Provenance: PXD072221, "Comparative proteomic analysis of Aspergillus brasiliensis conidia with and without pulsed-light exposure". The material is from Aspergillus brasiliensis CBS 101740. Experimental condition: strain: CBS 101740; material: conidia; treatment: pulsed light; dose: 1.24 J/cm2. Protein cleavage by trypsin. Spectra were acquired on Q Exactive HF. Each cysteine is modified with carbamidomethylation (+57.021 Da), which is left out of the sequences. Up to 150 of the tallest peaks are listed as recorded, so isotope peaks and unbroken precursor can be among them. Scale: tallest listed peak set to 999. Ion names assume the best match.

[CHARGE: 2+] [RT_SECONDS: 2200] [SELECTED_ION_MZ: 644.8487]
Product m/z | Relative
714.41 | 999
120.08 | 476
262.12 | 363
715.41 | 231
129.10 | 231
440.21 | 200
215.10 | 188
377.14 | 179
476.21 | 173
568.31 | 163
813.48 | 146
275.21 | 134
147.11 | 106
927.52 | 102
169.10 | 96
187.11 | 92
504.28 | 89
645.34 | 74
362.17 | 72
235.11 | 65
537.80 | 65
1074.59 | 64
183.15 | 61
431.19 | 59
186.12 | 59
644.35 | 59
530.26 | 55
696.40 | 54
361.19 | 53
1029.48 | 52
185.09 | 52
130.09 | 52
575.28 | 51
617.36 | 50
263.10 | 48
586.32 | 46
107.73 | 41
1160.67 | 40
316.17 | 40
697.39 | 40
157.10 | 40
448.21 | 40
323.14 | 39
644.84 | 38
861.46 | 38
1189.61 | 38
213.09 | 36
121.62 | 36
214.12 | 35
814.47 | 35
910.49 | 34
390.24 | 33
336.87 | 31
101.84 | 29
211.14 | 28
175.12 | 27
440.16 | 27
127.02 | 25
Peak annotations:
120.08: Imm-F
129.10: y1-H2O
130.09: y1-NH3
147.11: y1
183.15: int. PL-CO
186.12: int. NV-CO
187.11: a2
211.14: int. PL
214.12: int. NV
215.10: b2
235.11: int. DF-CO
262.12: int. FN
263.10: int. DF
275.21: y2
361.19: int. FNV
362.17: b3
377.14: int. DFN
390.24: y3
440.21: int. PLND
448.21: a4
476.21: b4
504.28: y4
537.80: y9 2+
568.31: int. PLNDK
575.28: b5
617.36: y5
696.40: y6-H2O
697.39: y6-NH3
714.41: y6
715.41: y6 M+1
813.48: y7
814.47: y7 M+1
910.49: y8-NH3
927.52: y8
1074.59: y9
1189.61: y10
Candidate: VDFNVPLNDKK
Posterior probability: 99%
Runners-up: n/a
Modifications: none | Calculated mass: 1287.6823 Da | Share of listed intensity explained: 83% | Bond coverage: 10 of 10 | Organism: Aspergillus brasiliensis | Observed mass: 1287.683 Da | Order not shown by the fragments: none